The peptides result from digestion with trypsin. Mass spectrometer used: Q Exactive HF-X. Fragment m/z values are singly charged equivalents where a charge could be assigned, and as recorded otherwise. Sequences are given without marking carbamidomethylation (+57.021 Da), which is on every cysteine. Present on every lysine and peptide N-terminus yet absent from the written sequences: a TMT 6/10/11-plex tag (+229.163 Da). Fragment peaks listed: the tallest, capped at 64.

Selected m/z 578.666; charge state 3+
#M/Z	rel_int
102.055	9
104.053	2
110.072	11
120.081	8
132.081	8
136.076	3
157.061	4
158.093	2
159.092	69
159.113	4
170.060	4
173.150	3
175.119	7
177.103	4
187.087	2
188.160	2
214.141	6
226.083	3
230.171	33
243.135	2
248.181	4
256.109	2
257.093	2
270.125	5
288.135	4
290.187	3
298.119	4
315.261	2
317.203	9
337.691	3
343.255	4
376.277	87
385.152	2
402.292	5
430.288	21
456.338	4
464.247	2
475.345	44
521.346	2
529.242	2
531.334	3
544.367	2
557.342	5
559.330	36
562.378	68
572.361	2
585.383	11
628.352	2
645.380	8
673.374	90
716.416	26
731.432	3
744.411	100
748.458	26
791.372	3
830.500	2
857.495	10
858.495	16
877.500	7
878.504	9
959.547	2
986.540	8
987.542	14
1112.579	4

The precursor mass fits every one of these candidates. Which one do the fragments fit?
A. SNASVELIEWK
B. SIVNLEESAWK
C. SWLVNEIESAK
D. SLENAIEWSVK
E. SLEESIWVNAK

The peptide is SLENAIEWSVK (D). Counting the matched b and y ions gives 2 for A, 3 for B, 2 for C, 12 for D and 4 for E.

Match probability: 99%
Fragment assignments:
mz,ion
102.055,imm. E
159.092,imm. W
230.171,intact tag
243.135,internal LE
317.203,b1
376.277,y1
402.292,a2
430.288,b2
475.345,y2
531.334,a3
544.367,y3-H2O
559.330,b3
562.378,y3
645.380,a4
673.374,b4
716.416,a5
731.432,y4-NH3
744.411,b5
748.458,y4
857.495,b6
877.500,y5
986.540,b7